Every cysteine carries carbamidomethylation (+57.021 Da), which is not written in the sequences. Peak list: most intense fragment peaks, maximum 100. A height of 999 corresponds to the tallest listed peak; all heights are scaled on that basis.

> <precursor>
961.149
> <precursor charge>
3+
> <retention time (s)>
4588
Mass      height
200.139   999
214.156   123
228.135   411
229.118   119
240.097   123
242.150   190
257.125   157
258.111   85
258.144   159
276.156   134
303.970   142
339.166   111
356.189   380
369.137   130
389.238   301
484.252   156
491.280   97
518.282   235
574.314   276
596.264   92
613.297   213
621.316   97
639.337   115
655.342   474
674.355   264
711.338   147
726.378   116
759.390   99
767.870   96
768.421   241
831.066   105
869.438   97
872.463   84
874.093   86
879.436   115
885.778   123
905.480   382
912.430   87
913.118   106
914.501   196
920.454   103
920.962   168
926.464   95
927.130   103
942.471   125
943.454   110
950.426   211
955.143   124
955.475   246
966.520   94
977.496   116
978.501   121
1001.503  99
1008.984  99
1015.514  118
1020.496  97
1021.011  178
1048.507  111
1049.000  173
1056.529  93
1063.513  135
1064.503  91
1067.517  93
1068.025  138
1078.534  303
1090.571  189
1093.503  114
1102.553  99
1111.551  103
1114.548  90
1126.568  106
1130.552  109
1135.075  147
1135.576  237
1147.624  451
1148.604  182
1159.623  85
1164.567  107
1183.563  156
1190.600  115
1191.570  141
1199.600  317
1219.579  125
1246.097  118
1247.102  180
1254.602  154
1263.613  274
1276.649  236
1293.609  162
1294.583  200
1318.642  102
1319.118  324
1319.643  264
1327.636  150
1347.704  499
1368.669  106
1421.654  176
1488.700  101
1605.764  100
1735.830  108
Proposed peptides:
1. NLQQEISDLTEQIAEGGKHIHELEK plus a sodium ion in place of a proton (+21.982 Da), site not determined	90%
Peak labels: a2 = 200.139, internal-LQ-CO = 214.156, b2 = 228.135, internal-LQ = 242.150, internal-QQ = 257.125, y2-H2O = 258.144, y2 = 276.156, b3-NH3 = 339.166, b3 = 356.189, y3 = 389.238, b4 = 484.252, y4 = 518.282, y10 2+ = 574.314, b5-NH3 = 596.264, b5 = 613.297, y5 = 655.342, y12 2+ = 674.355, b6 = 726.378, y6 = 768.421, y7 = 905.480, b8 = 950.426, prec-H2O 3+ = 955.143, prec-NH3 3+ = 955.475, y17 2+ = 966.520, b19-H2O 2+ = 1048.507, b19-NH3 2+ = 1049.000, b9 = 1063.513, y19 2+ = 1078.534, y20-NH3 2+ = 1126.568, y20 2+ = 1135.075, y20 2+ M+1 = 1135.576, y10 = 1147.624, b10 = 1164.567, y21-H2O 2+ = 1190.600, y21 2+ = 1199.600, b22 2+ = 1247.102, y22 2+ = 1263.613, y11 = 1276.649, b11 = 1293.609, y23-H2O 2+ = 1318.642, y12 = 1347.704, b12 = 1421.654, b14 = 1605.764

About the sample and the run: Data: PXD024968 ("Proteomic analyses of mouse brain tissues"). Sampled organism(s): Mus musculus. Proteins were digested with trypsin. Note that the data were acquired on Q Exactive HF with HCD fragmentation.